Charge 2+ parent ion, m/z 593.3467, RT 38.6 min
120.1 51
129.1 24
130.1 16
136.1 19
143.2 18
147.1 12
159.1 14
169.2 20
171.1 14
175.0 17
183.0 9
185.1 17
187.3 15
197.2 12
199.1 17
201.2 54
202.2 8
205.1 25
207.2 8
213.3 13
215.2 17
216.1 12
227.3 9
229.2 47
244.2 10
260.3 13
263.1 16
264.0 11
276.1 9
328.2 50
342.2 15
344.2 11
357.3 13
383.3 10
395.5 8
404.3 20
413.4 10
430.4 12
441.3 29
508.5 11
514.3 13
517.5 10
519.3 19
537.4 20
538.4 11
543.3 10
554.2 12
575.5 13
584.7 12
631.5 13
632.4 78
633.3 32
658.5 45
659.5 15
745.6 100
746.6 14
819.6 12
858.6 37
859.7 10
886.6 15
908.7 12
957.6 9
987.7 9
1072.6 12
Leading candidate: IDVLIIDTAGR
Certainty: 99%
Could also be: none close
Modified residues: none; Elemental formula: C52H92N14O17; Matched intensity: 44%; Backbone bonds with an ion: 7 of 10; Source protein: Signal recognition particle receptor FtsY (ftsY, P57137); Residues: 260-270; Observed mass: 1184.679 Da; Order not shown by the fragments: T8-R11
Peak labels:
* 404.3 = y4
* 519.3 = y5
* 260.3 = y5^2
* 632.4 = y6
* 745.6 = y7
* 858.6 = y8
* 957.6 = y9
* 1072.6 = y10
* 229.2 = b2
* 328.2 = b3
* 441.3 = b4
* 215.2 = y2-NH3
* 201.2 = a2
* 413.4 = a4
* 633.3 = y6 isotope
* 746.6 = y7 isotope
* 859.7 = y8 isotope

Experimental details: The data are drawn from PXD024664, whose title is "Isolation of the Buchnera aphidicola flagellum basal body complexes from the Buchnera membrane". Material from Buchnera aphidicola str. APS (Acyrthosiphon pisum) was analysed. Conditions of this sample: strain: APS (symbiont of Acyrthosiphon pisum); material: Buchnera cells isolated from pea aphids; host: Acyrthosiphon pisum line LSR1, 4th instar. The peptides come from proteins digested with trypsin. Source instrument: Orbitrap Fusion. MS2 resolution: low (0.5 m/z tolerance).